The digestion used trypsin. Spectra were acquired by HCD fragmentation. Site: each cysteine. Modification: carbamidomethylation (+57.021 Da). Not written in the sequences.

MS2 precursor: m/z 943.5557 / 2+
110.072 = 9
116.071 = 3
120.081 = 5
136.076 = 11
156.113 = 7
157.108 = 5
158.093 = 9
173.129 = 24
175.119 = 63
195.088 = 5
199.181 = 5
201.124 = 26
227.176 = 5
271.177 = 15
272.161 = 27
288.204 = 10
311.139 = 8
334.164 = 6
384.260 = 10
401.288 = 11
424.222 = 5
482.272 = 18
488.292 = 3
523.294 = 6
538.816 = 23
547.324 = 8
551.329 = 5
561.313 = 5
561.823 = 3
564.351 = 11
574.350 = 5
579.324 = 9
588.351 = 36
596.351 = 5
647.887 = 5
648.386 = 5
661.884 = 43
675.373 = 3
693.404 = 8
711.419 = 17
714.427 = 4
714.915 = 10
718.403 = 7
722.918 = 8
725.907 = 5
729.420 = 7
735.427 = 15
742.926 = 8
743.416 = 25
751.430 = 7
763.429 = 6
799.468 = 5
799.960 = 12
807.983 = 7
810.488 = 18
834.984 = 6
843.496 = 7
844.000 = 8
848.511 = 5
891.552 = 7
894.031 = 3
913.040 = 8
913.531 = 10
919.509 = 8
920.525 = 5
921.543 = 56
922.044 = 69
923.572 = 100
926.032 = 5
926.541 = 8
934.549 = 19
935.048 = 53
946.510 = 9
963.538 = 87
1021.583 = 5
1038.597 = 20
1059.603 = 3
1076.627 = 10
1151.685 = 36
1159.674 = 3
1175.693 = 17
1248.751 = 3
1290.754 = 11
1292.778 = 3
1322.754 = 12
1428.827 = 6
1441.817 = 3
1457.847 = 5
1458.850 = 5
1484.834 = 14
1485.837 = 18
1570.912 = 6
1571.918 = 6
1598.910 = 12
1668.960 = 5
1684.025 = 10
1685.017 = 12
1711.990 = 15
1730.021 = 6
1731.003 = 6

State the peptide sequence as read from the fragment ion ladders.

The 2+ precursor ion, m/z 943.5557, has neutral mass 1885.097 Da.

Starting from water plus a proton (19.018), the y series reads from the C-terminus:
y1 175.119: +156.101 = R
y2 288.204: +113.085 = L/I
y3 401.288: +113.084 = L/I
y4 564.351: +163.063 = Y
y5 711.419: +147.068 = F
y6 810.488: +99.069 = V
y7 923.572: +113.084 = L/I
y8 1038.597: +115.025 = D
y9 1151.685: +113.088 = L/I
Delta mass, final y ion to intact peptide (MH+): 734.42 = an unassigned stretch

From a start of one proton (1.007), the b ions read from the N-terminal end:
b2 201.124: +200.117 = possibly L/I + S, or T + V
b3 272.161: +71.037 = A
b 579.324: +307.163 = an unassigned stretch
b 735.427: +156.103 = R
b 848.511: +113.084 = L/I
b 963.538: +115.027 = D
b 1076.627: +113.089 = L/I
b 1175.693: +99.066 = V
b 1322.754: +147.061 = F
b 1485.837: +163.083 = Y
b 1598.910: +113.073 = L/I
b 1711.990: +113.080 = L/I
MH+ - H2O - last b ion: 156.10 = R

These steps get as far as {200.117}A{307.163}RLDLVFYLLR, leaving the gaps open. Any L could be I.

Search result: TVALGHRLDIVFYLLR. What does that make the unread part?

200.117 Da is TV, whose residues add up to 200.116.
307.163 Da is LGH, whose residues add up to 307.164.
The peptide's calculated mass is 1885.094 Da.

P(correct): 0.99
Annotated peaks: 175.12 is y1 | 288.20 is y2 | 401.29 is y3 | 564.35 is y4 | 711.42 is y5 | 810.49 is y6 | 923.57 is y7 | 1038.60 is y8 | 1151.69 is y9 | 751.43 is y12²⁺ | 807.98 is y13²⁺ | 843.50 is y14²⁺ | 201.12 is b2 | 272.16 is b3 | 579.32 is b6 | 735.43 is b7 | 848.51 is b8 | 963.54 is b9 | 482.27 is b9²⁺ | 1076.63 is b10 | 538.82 is b10²⁺ | 1175.69 is b11 | 588.35 is b11²⁺ | 1322.75 is b12 | 661.88 is b12²⁺ | 1485.84 is b13 | 743.42 is b13²⁺ | 1598.91 is b14 | 799.96 is b14²⁺ | 1711.99 is b15 | 157.11 is y1-H2O | 158.09 is y1-NH3 | 271.18 is y2-NH3 | 384.26 is y3-NH3 | 547.32 is y4-NH3 | 1021.58 is y8-NH3 | 1290.75 is y10-NH3 | 1484.83 is y12-NH3 | 742.93 is y12-NH3²⁺ | 799.47 is y13-NH3²⁺ | 1668.96 is y14-NH3 | 834.98 is y14-NH3²⁺ | 561.31 is b6-H2O | 718.40 is b7-NH3 | 946.51 is b9-NH3 | 1059.60 is b10-NH3 | 173.13 is a2 | 551.33 is a6 | 1570.91 is a14 | 934.55 is p-H2O²⁺ | 935.05 is p-NH3²⁺ | 195.09 is internal GH | 199.18 is internal LL-CO | 227.18 is internal LL | 311.14 is internal FY | 424.22 is internal FYL | 523.29 is internal IVFY | 110.07 is Imm-H | 120.08 is Imm-F | 136.08 is Imm-Y | 844.00 is y14²⁺ isotope | 1571.92 is a14 isotope